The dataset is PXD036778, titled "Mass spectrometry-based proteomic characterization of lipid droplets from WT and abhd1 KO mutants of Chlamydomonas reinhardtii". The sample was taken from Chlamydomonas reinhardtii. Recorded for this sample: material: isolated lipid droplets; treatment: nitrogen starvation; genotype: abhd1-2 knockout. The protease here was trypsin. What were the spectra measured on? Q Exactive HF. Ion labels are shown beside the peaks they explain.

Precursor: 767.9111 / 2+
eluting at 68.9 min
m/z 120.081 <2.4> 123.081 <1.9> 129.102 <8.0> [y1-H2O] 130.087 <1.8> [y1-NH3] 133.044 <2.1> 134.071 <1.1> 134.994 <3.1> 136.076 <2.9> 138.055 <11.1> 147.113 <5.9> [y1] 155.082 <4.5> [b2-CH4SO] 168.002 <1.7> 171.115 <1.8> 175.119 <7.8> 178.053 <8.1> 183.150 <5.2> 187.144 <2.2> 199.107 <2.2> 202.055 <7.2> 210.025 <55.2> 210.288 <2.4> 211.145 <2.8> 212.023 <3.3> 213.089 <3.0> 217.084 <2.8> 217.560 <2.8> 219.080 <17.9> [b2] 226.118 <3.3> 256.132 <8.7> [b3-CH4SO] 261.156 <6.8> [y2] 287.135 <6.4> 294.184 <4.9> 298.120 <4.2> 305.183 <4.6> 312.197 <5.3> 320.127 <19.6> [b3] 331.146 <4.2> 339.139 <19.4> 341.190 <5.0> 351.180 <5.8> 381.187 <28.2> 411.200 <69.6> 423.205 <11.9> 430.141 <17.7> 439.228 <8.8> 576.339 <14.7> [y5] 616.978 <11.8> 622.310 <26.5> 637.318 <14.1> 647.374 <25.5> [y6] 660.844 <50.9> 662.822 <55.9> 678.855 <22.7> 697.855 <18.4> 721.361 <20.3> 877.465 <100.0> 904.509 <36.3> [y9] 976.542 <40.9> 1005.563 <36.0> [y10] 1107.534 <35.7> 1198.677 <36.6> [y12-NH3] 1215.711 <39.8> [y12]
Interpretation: AM[Oxidation]TPLTGTVATTLNK
Confidence in the match: 0.99
Modified residues: oxidation on M2
Theoretical neutral mass: 1533.8072 Da
Error: +0.3 ppm
Explained intensity: 26%
Protein match: Reticulon-like protein (CHLRE_16g689087v5, A8JAH1)
Species: Chlamydomonas reinhardtii
Order taken from the database: A1-M2, P4-L5, G7-V9, T11-L13